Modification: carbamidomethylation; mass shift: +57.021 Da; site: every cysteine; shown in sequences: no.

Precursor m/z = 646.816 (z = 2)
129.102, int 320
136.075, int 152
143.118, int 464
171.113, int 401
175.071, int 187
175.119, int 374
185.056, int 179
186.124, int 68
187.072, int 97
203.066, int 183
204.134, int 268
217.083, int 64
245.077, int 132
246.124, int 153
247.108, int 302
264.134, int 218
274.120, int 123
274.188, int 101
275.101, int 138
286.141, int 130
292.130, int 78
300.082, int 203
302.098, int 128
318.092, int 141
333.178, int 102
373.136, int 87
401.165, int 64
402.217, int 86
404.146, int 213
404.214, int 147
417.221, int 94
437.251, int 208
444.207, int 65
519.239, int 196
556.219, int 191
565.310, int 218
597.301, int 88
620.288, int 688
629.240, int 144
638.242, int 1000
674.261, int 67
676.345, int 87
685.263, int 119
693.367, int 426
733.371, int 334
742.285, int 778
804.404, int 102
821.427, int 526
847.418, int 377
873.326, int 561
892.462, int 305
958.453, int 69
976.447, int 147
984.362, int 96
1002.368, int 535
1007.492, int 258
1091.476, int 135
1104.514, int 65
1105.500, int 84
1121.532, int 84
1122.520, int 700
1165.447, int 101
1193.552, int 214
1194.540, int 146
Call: VADN[+0.9840]AQQQYVR
Chance of being right: 99%
Alternatives: none close
Modified residues: deamidation on N4; Formula: C54H85N17O20; Calculated mass: 1291.6157 Da; Explained intensity: 35%; Protein: ATP-dependent RNA helicase DDX54 (DDX54, Q8TDD1); Location: 511-521; Protein's organism: Homo sapiens; Measured neutral mass: 1291.617 Da
Annotation: imm(Y) (136.075), a2 (143.118), b2 (171.113), y1 (175.119), y2 (274.188), b3 (286.141), int(ADN[+0.9840]) (302.098), int(ADN[+0.9840]A) (373.136), b4 (401.165), y3 (437.251), y4 (565.310), y5-NH3 (676.345), y5 (693.367), y6-NH3 (804.404), y6 (821.427), y7 (892.462), y8 (1007.492), y9-H2O (1104.514), y9-NH3 (1105.500), y9 (1122.520), y10 (1193.552)

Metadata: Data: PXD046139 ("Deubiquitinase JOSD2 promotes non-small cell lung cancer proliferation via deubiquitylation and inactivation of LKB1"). The sample was obtained from Homo sapiens. Sample conditions: material: cell lysate affinity pull-down. Enzyme used for proteolysis: trypsin. Fragment spectra were generated by HCD and measured on Q Exactive Plus.